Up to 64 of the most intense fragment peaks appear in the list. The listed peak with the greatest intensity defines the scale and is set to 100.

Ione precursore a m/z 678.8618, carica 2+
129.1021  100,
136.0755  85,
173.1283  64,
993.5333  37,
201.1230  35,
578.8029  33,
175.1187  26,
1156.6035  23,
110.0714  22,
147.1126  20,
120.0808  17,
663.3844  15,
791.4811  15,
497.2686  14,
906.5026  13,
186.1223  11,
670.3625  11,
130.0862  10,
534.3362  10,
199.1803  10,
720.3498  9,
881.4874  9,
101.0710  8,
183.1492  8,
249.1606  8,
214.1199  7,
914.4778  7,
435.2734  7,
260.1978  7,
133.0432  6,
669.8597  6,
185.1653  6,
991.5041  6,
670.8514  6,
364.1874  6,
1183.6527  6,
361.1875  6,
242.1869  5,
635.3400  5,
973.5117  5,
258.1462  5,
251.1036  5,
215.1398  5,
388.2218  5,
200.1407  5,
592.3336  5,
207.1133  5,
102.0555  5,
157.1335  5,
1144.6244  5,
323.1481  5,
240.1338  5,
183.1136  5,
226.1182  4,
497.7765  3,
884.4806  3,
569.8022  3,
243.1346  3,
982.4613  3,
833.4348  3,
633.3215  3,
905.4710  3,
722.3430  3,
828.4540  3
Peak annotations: 136.0755 [immonium Y], 173.1283 [a2+], 993.5333 [y8+], 201.1230 [b2+], 578.8029 [y9++], 175.1187 [y1+], 1156.6035 [y9+], 120.0808 [immonium F], 663.3844 [y5+], 791.4811 [y6+], 497.2686 [y8++], 906.5026 [y7+], 534.3362 [y4+], 435.2734 [y3+], 669.8597 [parent-H2O++], 364.1874 [b3+], 635.3400 [y10++], 258.1462 [internal-KE], 251.1036 [internal-YS], 102.0555 [immonium E], 240.1338 [internal-KE-H2O], 183.1136 [b2-H2O+], 569.8022 [y9-H2O++]
Assignment: SLYSDKEVFIR
Probability: 99%
Mods: none
Calculated monoisotopic mass: 1355.7085 Da
Bonds covered: 9 of 10
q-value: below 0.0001
Organism: Nasonia vitripennis
Order taken from the database: F9-I10

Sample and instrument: Sample: Nasonia vitripennis. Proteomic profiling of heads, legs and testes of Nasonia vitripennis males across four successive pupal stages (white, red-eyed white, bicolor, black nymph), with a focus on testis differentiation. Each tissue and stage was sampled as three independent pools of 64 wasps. Protease used: trypsin. Which instrument? Q Exactive HF.